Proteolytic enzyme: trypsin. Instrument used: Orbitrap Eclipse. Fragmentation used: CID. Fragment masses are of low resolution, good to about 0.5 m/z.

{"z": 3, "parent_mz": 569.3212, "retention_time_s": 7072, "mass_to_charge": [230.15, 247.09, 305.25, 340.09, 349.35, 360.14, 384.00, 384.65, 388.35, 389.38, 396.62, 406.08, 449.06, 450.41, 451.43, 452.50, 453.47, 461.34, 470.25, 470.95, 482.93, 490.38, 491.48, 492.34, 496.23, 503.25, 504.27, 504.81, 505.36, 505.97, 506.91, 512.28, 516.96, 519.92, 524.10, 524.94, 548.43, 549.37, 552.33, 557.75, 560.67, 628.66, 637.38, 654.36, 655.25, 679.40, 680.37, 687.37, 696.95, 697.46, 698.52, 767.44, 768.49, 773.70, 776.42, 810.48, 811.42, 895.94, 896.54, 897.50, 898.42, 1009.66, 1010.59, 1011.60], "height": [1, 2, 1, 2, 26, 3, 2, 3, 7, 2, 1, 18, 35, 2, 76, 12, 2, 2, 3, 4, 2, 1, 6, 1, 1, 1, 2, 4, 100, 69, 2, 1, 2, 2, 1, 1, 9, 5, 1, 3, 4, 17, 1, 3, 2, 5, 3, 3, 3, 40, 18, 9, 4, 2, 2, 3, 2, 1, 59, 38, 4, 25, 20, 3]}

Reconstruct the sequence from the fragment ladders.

The 3+ precursor ion, m/z 569.3212, has neutral mass 1704.942 Da.

y-ion ladder, read starting at the C-terminus, from H2O plus a proton (19.018):
y1 451.43: +432.41 = K(+304.21)
y3 697.46: +246.03 = perhaps D + M, or F + V, or M(+15.99) + V (order unknown)
y4 810.48: +113.02 = L/I
Gap from the last y ion to MH+: 895.47 = an unresolved gap

For the b series, read from the N-terminus and start from a proton (1.007):
b1 491.48: +490.47 = W with the terminal +304.21
b2 654.36: +162.88 = Y
b3 767.44: +113.08 = L/I
b4 896.54: +129.10 = E
b5 1009.66: +113.12 = L/I
MH+ less water exceeds the last b ion by 678.28, corresponding to an unresolved gap

What the steps support is (tmtpro)-WYLEL(246.03 Da)K(tmtpro); they leave the rest open. I and L are not distinguished.

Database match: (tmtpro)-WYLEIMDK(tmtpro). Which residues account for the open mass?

246.03 = MD (calculated 246.067)
The peptide's calculated mass is 1704.941 Da.

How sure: almost certain, 99%
What each peak is: 349.35 is y3^2, 406.08 is y4^2, 449.06 is b4^2, 451.43 is y1, 452.50 is y1 iso1, 470.25 is y5^2, 491.48 is b1, 492.34 is b1 iso1, 505.36 is b5^2, 548.43 is y2-H2O, 628.66 is b7^2, 654.36 is b2, 655.25 is b2 iso1, 679.40 is y3-H2O, 680.37 is y3-H2O iso1, 697.46 is y3, 698.52 is y3 iso1, 767.44 is b3, 768.49 is b3 iso1, 810.48 is y4, 811.42 is y4 iso1, 896.54 is b4, 897.50 is b4 iso1, 1009.66 is b5, 1010.59 is b5 iso1